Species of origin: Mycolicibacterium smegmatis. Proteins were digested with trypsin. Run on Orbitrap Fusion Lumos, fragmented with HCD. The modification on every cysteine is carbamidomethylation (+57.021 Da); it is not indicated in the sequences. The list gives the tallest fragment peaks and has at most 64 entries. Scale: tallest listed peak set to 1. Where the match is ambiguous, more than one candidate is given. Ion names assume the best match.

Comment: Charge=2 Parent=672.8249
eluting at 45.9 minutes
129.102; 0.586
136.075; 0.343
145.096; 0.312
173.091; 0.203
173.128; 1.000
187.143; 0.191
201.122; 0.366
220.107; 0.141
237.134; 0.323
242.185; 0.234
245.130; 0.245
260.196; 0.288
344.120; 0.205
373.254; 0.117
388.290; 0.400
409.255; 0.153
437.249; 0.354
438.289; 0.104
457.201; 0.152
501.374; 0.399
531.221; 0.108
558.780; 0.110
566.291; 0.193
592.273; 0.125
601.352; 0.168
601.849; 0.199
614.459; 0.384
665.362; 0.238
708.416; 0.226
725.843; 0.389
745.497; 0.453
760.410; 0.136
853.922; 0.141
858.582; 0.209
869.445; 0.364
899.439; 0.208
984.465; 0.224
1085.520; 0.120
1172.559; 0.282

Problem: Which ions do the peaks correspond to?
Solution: 869.445 (y7); 136.075 (Imm-Y); 145.096 (a2); 1172.559 (y10); 665.362 (y5); 984.465 (y8); 173.091 (b2); 566.291 (y4); 1085.520 (y9)

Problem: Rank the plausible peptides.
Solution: TASTDGFVDYLR
Estimated probability: 99%
Next best: nothing close

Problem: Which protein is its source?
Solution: Conserved hypothetical integral membrane protein Yrbe1a (yrbE1A, I7F4Q4), residues 2 to 13.

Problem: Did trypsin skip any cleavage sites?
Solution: Missed sites: 0.

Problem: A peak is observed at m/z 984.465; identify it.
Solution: The ion y8 accounts for m/z 984.465: the last 8 residues (DGFVDYLR), charge 1+.